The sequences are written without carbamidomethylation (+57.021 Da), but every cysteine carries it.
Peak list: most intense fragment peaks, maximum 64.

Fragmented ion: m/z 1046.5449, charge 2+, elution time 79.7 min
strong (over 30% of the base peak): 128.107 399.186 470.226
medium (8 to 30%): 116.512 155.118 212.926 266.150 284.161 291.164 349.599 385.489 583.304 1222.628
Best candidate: [Acetyl]-IQDALSTVLQYAEDVLSGK
Estimated probability: 0.40
Ions assigned:
m/z 470.226: b4+
m/z 399.186: b3+
m/z 128.107: a1+
m/z 1222.628: y11+
m/z 291.164: y3+
m/z 583.304: b5+
m/z 266.150: b2-H2O+
m/z 284.161: b2+

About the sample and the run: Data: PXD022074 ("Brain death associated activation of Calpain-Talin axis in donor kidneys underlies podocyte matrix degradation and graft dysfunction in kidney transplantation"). Sample from Homo sapiens. The sample: run type: fraction series; material: kidney cortex biopsy, pooled; fraction: gel slice 14. The digestion used trypsin. Instrument: Q Exactive HF.